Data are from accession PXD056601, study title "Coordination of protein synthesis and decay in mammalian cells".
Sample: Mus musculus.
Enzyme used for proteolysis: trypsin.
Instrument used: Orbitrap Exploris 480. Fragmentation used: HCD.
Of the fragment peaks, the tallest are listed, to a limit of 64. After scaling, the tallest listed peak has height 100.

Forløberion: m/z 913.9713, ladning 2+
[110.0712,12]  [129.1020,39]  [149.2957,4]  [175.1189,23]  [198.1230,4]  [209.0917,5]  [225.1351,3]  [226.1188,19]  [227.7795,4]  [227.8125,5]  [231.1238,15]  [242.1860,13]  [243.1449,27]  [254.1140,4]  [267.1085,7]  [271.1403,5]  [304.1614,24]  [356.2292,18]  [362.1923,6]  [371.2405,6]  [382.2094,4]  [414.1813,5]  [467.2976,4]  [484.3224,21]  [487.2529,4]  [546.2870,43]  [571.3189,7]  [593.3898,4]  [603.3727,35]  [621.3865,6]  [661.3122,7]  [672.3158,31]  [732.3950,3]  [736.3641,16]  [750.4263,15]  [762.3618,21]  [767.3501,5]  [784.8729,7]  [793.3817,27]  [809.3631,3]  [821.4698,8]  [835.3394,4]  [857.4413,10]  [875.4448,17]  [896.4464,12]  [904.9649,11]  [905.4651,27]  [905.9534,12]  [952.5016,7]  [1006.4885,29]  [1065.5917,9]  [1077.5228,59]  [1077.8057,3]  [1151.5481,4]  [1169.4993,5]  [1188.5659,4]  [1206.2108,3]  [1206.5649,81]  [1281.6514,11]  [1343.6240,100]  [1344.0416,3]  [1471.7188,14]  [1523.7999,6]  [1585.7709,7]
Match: LKNKHEAMITDLEER
ID confidence: confident, 99%
PTMs: none; Formula: C77H131N23O26S; Calculated mass: 1825.9356 Da; Matched intensity: 79%; Backbone bonds with an ion: 12 of 14; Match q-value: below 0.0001; Protein match: Myosin-9 (Myh9, Q8VDD5); Measured neutral mass: 1825.928 Da
Annotation:
110.0712 imm. H
175.1189 y1
242.1860 b2
243.1449 int(KN)
267.1085 int(HE)
304.1614 y2
356.2292 b3
371.2405 int(KNK)
467.2976 b4-NH3
484.3224 b4
546.2870 y4
593.3898 a5
603.3727 b5-H2O
621.3865 b5
661.3122 y5
672.3158 y11 2+
736.3641 y12 2+
750.4263 b6
762.3618 y6
784.8729 y13-NH3 2+
793.3817 y13 2+
821.4698 b7
875.4448 y7
904.9649 parent-H2O 2+
905.4651 parent-NH3 2+
952.5016 b8
1006.4885 y8
1065.5917 b9
1077.5228 y9
1188.5659 y10-H2O
1206.5649 y10
1281.6514 b11
1343.6240 y11
1471.7188 y12
1523.7999 b13
1585.7709 y13